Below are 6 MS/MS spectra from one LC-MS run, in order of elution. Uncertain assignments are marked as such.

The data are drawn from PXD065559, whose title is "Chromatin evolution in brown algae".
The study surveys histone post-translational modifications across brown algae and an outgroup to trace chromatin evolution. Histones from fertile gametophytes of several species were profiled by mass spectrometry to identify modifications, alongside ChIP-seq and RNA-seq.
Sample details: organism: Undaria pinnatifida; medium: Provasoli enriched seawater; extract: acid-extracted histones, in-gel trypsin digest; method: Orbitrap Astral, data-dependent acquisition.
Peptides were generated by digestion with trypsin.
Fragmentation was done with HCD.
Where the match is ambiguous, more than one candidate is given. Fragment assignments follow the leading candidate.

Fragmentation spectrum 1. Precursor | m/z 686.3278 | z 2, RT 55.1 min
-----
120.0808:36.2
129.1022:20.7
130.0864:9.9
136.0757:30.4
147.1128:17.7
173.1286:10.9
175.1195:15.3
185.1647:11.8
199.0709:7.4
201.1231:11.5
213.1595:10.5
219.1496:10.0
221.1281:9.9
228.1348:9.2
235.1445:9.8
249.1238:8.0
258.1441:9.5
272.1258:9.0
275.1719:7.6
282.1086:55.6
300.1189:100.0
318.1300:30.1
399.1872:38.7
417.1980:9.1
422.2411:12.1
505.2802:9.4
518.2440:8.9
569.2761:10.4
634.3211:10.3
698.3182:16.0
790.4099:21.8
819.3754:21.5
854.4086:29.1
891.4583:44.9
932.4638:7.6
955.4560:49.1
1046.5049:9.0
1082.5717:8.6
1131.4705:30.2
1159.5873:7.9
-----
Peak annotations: y1 = 147.1128; y2 = 275.1719; y3 = 422.2411; y4 = 569.2761; y5 = 698.3182; y7 = 854.4086; y8 = 955.4560; b3 = 318.1300; b4 = 417.1980; b5 = 518.2440; y1-H2O = 129.1022; y1-NH3 = 130.0864; y2-NH3 = 258.1441; y4-CH4SO = 505.2802; y5-CH4SO = 634.3211; y7-CH4SO = 790.4099; y8-CH4SO = 891.4583; b2-H2O = 199.0709; b3-H2O = 300.1189; b4-H2O = 399.1872; int TV-CO = 173.1286; int TV = 201.1231; imm F = 120.0808
Top candidate: [Formyl]-STTVTGVEM[Oxidation]FQK
P(correct): 85%

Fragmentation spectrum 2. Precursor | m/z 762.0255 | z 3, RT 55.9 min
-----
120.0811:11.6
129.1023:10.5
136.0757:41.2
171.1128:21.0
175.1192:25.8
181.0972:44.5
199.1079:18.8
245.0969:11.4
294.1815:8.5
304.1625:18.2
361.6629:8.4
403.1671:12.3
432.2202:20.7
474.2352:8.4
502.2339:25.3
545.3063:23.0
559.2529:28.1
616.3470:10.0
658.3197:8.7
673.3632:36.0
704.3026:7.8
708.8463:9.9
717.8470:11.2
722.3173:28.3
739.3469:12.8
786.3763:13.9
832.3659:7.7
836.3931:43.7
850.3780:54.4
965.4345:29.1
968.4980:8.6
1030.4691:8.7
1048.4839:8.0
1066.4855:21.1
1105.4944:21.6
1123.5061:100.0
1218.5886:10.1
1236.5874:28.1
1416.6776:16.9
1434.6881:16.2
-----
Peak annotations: y1 = 175.1192; y2 = 304.1625; y3 = 432.2202; y4 = 545.3063; y5 = 616.3470; y6 = 673.3632; y7 = 836.3931; y8 = 965.4345; y9 = 1066.4855; y10 = 1123.5061; y11 = 1236.5874; y13 = 1434.6881; y13^2+ = 717.8470; b2 = 245.0969; b4 = 403.1671; b5 = 502.2339; b6 = 559.2529; b7 = 722.3173; b8 = 850.3780; b10 = 1048.4839; b12 = 1218.5886; y10-H2O = 1105.4944; y13-H2O = 1416.6776; y13-H2O^2+ = 708.8463; b2-CH4SO = 181.0972; b7-CH4SO = 658.3197; b7-H2O = 704.3026; b8-CH4SO = 786.3763; b8-H2O = 832.3659; b10-H2O = 1030.4691; a5 = 474.2352; int AV = 171.1128; int PT = 199.1079; imm Y = 136.0757
Top candidate: M[Oxidation]PSAVGYQPTLGTEM[Dioxidation]GALQER
P(correct): 90%

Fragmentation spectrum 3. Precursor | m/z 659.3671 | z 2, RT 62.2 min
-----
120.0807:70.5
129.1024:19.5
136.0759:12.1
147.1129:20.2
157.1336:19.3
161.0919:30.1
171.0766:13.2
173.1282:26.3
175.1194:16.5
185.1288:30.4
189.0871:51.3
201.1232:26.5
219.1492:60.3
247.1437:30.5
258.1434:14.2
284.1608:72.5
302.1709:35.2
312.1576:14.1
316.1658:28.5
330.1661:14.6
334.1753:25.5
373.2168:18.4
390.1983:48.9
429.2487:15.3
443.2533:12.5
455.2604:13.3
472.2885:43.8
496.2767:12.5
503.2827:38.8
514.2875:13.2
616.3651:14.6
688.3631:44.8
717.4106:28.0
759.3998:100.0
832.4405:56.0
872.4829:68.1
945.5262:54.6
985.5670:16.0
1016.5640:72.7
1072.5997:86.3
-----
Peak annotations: y1 = 147.1129; y3 = 390.1983; y4 = 503.2827; y5 = 616.3651; y6 = 717.4106; y7 = 832.4405; y8 = 945.5262; y9 = 1016.5640; b2 = 189.0871; b3 = 302.1709; y1-H2O = 129.1024; y2-H2O = 258.1434; b2-H2O = 171.0766; b3-H2O = 284.1608; a2 = 161.0919; int LDT-H2O = 312.1576; int LDT = 330.1661; int LDTI = 443.2533
Top candidate: TSIALDTIINQ[Deamidated]K
P(correct): 80%
Next best: TSIALDTIIN[Deamidated]QK (prob. 20%)
The peaks do not settle the modification site.

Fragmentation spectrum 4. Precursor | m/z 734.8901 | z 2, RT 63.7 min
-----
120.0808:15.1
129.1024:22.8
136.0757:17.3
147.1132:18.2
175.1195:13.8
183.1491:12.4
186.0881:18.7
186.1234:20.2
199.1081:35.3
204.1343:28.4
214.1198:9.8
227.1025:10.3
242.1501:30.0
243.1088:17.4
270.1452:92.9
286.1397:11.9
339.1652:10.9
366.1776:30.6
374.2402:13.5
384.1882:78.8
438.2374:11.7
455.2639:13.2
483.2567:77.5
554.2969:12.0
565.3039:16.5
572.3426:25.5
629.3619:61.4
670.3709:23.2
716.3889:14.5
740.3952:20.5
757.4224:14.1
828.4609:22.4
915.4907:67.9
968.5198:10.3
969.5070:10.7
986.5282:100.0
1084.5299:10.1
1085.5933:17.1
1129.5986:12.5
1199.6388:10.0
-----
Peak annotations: y1 = 147.1132; y2 = 204.1343; y4 = 374.2402; y6 = 572.3426; y7 = 629.3619; y8 = 757.4224; y9 = 828.4609; y10 = 915.4907; y11 = 986.5282; y12 = 1085.5933; y13 = 1199.6388; b2 = 199.1081; b3 = 270.1452; b4 = 384.1882; b5 = 483.2567; b6 = 554.2969; y1-H2O = 129.1024; y2-H2O = 186.1234; y8-NH3 = 740.3952; y11-H2O = 968.5198; y11-NH3 = 969.5070; b4-H2O = 366.1776; a3 = 242.1501; a5 = 455.2639; int AN = 186.0881; int NV = 214.1198; int GAN = 243.1088
Top candidate: [Formyl]-LGANVASAQGPTGLGK
P(correct): 90%

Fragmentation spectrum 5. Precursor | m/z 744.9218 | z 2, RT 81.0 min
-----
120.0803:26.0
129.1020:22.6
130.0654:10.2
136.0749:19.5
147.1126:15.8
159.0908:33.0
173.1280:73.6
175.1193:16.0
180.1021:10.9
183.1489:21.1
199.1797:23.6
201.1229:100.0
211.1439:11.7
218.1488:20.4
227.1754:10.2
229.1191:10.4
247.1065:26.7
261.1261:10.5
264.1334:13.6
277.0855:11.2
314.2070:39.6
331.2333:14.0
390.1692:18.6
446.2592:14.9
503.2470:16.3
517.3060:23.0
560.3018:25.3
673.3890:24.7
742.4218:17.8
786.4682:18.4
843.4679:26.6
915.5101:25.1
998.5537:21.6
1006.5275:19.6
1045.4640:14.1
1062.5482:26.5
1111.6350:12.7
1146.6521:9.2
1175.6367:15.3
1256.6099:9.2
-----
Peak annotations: y1 = 147.1126; y2 = 218.1488; y3 = 331.2333; y4 = 446.2592; y5 = 560.3018; y6 = 673.3890; y7 = 786.4682; y8 = 915.5101; y9 = 1062.5482; y10 = 1175.6367; b2 = 201.1229; b3 = 314.2070; y1-H2O = 129.1020; y9-CH4SO = 998.5537; y10-CH4SO = 1111.6350; a2 = 173.1280; int LI-CO = 199.1797; int LI = 227.1754; int N[Deamidated]I = 229.1191; int IM[Oxidation] = 261.1261; int M[Oxidation]E = 277.0855; int IM[Oxidation]E = 390.1692
Top candidate: TVLIM[Oxidation]ELINN[Deamidated]IAK
P(correct): 95%

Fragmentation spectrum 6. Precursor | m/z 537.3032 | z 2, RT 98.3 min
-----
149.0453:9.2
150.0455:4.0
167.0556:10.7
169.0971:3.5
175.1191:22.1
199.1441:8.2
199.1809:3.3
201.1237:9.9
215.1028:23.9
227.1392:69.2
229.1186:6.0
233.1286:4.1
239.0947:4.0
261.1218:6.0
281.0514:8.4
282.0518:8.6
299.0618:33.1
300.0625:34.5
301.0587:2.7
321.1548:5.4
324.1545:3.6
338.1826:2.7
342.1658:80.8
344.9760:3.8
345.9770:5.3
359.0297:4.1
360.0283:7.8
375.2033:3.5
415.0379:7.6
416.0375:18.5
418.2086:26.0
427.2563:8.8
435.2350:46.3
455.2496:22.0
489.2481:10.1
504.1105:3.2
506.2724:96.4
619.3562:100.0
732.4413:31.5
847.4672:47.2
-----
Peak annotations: y1 = 175.1191; y2 = 338.1826; y3 = 435.2350; y4 = 506.2724; y5 = 619.3562; y6 = 732.4413; y7 = 847.4672; b2 = 227.1392; b3 = 342.1658; b4 = 455.2496; y2-NH3 = 321.1548; y3-NH3 = 418.2086; y4-NH3 = 489.2481; b3-H2O = 324.1545; a2 = 199.1441; a4 = 427.2563; int AP = 169.0971; int DL-CO = 201.1237; int VD = 215.1028; int DL = 229.1186; int PY-CO = 233.1286; int PY = 261.1218
Top candidate: [Formyl]-VVDLLAPYR
P(correct): 85%